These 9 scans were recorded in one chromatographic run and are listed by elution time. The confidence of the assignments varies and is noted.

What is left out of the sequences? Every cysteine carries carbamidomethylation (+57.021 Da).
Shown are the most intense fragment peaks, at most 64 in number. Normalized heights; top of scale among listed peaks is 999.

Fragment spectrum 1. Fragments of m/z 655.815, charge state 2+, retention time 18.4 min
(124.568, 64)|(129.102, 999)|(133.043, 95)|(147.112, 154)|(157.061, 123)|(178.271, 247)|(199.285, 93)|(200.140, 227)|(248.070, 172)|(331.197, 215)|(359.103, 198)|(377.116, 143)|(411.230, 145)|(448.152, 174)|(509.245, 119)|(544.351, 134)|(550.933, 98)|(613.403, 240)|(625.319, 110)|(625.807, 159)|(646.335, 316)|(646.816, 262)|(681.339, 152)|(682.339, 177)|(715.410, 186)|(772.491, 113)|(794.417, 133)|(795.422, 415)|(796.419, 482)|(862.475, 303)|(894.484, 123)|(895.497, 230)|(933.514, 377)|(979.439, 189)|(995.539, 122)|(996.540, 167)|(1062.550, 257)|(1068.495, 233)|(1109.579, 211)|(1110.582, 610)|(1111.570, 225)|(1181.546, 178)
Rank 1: CSEAFVREPSK via the M+1 peak (very strong)
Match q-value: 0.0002
Source protein: Carnitine O-palmitoyltransferase 2, mitochondrial (Cpt2, P52825)
Protein positions: 512-522
Neutral mass: 1309.615 Da (M+1 peak)
Marked peaks: 147.112 y1, 331.197 y3, 715.410 y6, 862.475 y7, 933.514 y8, 1062.550 y9, 248.070 b2, 377.116 b3, 448.152 b4, 979.439 b8, 129.102 y1-H2O, 359.103 b3-H2O, 133.043 a1

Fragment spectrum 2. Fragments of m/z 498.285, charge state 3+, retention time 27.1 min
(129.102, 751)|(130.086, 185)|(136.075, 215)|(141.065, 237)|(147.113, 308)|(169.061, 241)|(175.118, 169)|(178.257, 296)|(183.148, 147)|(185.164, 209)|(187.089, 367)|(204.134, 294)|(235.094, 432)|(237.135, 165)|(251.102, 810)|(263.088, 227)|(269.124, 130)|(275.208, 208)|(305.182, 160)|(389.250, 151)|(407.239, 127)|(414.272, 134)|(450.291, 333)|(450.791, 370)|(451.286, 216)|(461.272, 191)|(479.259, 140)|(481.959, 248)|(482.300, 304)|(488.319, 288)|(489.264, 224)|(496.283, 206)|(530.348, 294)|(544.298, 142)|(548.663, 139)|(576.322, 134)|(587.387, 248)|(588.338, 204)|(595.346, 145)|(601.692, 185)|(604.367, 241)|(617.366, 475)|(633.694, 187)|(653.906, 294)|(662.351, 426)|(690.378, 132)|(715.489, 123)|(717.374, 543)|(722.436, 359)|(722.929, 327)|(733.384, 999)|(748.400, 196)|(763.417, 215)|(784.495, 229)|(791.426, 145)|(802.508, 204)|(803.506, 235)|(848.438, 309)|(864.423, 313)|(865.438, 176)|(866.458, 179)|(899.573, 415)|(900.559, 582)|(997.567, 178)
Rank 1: K[Carbamyl]NPLPPSVGVADKK (very weak)
Neutral mass: 1491.833 Da
Marked peaks: 147.113 y1, 275.208 y2, 461.272 y4, 617.366 y6, 997.567 y10, 496.283 b4, 129.102 y1-H2O, 130.086 y1-NH3, 595.346 y12-H2O 2+, 269.124 b2-NH3, 479.259 b4-NH3

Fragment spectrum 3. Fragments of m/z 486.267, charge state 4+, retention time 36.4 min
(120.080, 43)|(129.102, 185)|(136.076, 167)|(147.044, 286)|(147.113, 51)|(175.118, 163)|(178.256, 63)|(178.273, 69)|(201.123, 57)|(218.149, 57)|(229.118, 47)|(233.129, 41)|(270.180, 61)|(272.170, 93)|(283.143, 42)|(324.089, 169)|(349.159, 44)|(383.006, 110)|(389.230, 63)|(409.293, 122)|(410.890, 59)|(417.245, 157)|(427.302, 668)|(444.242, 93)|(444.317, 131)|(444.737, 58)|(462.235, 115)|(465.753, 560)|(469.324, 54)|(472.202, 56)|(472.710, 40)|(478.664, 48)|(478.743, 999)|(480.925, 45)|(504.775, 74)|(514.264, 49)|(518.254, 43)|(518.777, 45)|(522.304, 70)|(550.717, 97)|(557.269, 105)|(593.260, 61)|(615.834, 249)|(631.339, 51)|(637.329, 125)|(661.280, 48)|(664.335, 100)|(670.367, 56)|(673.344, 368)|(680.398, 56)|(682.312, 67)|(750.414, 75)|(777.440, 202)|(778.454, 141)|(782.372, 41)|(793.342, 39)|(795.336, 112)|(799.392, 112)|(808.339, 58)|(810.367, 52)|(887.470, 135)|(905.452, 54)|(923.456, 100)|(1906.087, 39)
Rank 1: IQRPPEDSIQPYEKIK via the M+1 peak (strong)
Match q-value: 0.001
Source protein: UTP--glucose-1-phosphate uridylyltransferase (Ugp2, Q91ZJ5)
Protein positions: 78-93
Neutral mass: 1941.039 Da (M+1 peak)
Marked peaks: 147.113 y1, 680.398 y5, 777.440 y6, 389.230 y6 2+, 923.456 b8, 462.235 b8 2+, 518.777 b9 2+, 631.339 b11 2+, 129.102 y1-H2O, 444.737 y7-NH3 2+, 905.452 b8-H2O, 136.076 imm Y

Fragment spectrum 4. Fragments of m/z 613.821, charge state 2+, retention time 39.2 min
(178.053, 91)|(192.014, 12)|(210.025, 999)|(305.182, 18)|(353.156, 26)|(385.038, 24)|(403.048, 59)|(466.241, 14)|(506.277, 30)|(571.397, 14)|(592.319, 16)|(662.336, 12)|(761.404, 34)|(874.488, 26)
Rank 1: [Carbamyl]-TAHIVLEDGTK (very weak)
Neutral mass: 1225.627 Da
Marked peaks: 305.182 y3, 662.336 y6, 761.404 y7, 874.488 y8, 506.277 y9 2+, 353.156 b3, 466.241 b4

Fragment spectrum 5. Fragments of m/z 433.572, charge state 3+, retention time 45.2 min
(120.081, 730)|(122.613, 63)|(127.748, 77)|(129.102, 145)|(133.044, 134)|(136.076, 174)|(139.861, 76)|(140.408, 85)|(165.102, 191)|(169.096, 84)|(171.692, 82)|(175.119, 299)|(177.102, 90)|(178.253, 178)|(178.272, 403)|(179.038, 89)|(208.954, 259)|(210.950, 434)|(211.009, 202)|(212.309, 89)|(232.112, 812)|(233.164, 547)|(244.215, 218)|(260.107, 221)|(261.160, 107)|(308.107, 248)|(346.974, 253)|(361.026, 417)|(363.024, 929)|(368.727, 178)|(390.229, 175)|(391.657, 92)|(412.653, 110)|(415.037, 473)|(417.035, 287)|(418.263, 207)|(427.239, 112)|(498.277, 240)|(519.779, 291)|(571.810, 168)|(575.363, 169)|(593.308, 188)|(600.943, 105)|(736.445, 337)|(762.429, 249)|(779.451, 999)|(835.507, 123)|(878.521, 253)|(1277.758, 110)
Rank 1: LFCVGFTK[Carbamyl]KR (weak) / LFCVGFTKK[Carbamyl]R (very weak)
Neutral mass: 1297.694 Da
Marked peaks, assuming the first: 175.119 y1, 575.363 y4, 779.451 y6, 390.229 y6 2+, 878.521 y7, 519.779 y8 2+, 593.308 y9 2+, 261.160 b2, 762.429 y6-NH3, 233.164 a2, 120.081 imm F, 133.044 imm C(cam)

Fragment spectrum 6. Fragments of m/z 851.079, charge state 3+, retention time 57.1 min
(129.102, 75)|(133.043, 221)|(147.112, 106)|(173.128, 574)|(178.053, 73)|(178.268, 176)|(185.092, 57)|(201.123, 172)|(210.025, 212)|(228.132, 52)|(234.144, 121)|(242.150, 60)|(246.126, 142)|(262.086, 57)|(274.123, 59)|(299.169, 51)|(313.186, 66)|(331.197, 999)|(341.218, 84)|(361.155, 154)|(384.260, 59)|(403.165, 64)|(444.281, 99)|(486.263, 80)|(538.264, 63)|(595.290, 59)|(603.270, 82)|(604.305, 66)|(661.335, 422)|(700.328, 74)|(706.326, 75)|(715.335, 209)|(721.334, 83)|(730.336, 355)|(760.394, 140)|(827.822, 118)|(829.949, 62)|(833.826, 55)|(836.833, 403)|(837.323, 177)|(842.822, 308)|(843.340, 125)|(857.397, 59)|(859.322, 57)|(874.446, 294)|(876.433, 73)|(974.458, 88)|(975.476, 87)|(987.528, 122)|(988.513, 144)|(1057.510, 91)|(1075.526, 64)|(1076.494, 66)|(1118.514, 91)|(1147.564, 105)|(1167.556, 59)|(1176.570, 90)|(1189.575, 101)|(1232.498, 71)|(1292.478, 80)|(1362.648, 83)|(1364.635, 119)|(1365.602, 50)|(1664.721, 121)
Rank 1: TVCIEKN[Deamidated]ETLGGTCLNVGCIPSK (moderate)
Neutral mass: 2550.215 Da
Marked peaks: 147.112 y1, 234.144 y2, 331.197 y3, 444.281 y4, 604.305 y5, 661.335 y6, 760.394 y7, 874.446 y8, 987.528 y9, 1147.564 y10, 1362.648 y13, 201.123 b2, 361.155 b3, 1076.494 b9, 1189.575 b10, 595.290 b10 2+, 974.458 b18 2+, 129.102 y1-H2O, 313.186 y3-H2O, 173.128 a2, 185.092 internal PS, 228.132 internal LN, 246.126 internal CI-CO, 262.086 internal TC, 274.123 internal CI, 403.165 internal CIE, 133.043 imm C(cam)

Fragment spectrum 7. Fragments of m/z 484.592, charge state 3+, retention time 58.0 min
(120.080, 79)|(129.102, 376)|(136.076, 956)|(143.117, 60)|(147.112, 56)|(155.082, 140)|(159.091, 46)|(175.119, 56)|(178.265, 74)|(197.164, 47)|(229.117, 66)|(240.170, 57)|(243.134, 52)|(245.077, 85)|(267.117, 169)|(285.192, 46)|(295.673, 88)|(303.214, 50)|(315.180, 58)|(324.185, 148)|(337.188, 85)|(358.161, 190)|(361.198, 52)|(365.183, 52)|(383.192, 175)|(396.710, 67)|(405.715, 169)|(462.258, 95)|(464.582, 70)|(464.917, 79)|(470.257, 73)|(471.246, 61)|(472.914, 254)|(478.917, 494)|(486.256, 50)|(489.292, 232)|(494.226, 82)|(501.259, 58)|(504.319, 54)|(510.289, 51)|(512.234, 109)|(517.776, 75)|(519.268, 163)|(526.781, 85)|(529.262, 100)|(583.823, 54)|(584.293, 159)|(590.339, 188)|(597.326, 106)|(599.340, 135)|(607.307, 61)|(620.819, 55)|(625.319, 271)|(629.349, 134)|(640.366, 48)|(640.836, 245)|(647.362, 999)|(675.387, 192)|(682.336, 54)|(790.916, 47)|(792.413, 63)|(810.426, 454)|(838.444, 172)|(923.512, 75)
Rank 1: [Carbamyl]-KLDELYGTWRK (moderate) / K[Carbamyl]LDELYGTWRK (very weak)
Source protein: Large ribosomal subunit protein uL4 (Rpl4, Q9D8E6)
Protein positions: 259-269
Neutral mass: 1450.754 Da
Marked peaks, assuming the first: 147.112 y1, 303.214 y2, 489.292 y3, 590.339 y4, 295.673 y4 2+, 647.362 y5, 324.185 y5 2+, 810.426 y6, 405.715 y6 2+, 923.512 y7, 462.258 y7 2+, 526.781 y8 2+, 584.293 y9 2+, 640.836 y10 2+, 285.192 b2, 529.262 b4, 129.102 y1-H2O, 629.349 y5-H2O, 315.180 y5-H2O 2+, 792.413 y6-H2O, 396.710 y6-H2O 2+, 517.776 y8-H2O 2+, 383.192 b3-NH3, 512.234 b4-NH3, 625.319 b5-NH3, 478.917 prec-NH3 3+, 229.117 internal LD, 243.134 internal EL, 245.077 internal DE, 358.161 internal LDE, 471.246 internal LDEL, 501.259 internal GTWR, 136.076 imm Y, 159.091 imm W

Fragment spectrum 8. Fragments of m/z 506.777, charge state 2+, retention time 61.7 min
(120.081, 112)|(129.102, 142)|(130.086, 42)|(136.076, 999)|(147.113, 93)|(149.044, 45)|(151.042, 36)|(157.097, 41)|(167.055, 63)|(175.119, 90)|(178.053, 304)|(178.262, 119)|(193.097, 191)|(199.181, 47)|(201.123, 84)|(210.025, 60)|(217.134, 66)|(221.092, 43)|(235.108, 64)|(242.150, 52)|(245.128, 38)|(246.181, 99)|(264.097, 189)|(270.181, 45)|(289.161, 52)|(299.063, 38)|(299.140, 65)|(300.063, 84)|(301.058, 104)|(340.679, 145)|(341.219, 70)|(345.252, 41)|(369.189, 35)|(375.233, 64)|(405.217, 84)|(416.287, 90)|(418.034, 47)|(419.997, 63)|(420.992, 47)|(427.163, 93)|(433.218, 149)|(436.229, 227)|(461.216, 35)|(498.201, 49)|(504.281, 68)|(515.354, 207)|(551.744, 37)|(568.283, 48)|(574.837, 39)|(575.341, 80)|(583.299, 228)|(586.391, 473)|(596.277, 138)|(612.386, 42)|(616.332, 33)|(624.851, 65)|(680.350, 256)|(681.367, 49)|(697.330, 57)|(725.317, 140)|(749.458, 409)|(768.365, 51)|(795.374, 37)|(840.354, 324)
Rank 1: [Carbamyl]-GYYAVAVVK (strong)
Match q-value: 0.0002
Neutral mass: 1011.539 Da
Marked peaks: 147.113 y1, 246.181 y2, 345.252 y3, 416.287 y4, 515.354 y5, 586.391 y6, 749.458 y7, 375.233 y7 2+, 264.097 b2, 427.163 b3, 498.201 b4, 129.102 y1-H2O, 130.086 y1-NH3, 242.150 internal AVA, 270.181 internal VAV, 341.219 internal AVAV, 405.217 internal YAVA, 136.076 imm Y

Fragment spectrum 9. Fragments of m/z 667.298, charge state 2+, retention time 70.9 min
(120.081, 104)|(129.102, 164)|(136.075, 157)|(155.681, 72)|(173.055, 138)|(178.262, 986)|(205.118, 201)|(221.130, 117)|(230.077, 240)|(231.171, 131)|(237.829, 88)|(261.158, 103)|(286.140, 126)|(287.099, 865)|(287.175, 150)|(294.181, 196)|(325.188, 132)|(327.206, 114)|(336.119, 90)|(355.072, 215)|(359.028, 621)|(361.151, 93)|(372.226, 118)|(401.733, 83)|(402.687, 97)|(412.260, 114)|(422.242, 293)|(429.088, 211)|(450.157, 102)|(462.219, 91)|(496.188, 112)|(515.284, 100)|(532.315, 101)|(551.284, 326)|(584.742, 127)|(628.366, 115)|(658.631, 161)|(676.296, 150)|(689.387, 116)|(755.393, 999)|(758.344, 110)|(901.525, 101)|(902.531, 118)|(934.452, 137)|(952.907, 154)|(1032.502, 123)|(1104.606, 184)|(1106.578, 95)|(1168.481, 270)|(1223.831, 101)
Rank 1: [Carbamyl]-ADGYEPPVQESV (strong)
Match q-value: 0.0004
Neutral mass: 1332.581 Da
Marked peaks: 205.118 y2, 462.219 y4, 755.393 y7, 230.077 b2, 287.099 b3, 450.157 b4, 294.181 internal PPV, 325.188 internal PVQ, 336.119 internal DGY, 422.242 internal PPVQ, 551.284 internal PPVQE, 136.075 imm Y

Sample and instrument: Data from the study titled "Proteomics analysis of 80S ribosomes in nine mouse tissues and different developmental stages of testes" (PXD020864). Sample organism: Mus musculus. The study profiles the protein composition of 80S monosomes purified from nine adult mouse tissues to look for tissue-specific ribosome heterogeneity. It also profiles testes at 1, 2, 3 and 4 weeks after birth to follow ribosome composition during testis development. Conditions of this sample: material: liver; time: adult; extract: 80S ribosome (monosome) proteins. Digestion enzyme: trypsin. MS instrument: Orbitrap Fusion Lumos | fragmentation: HCD.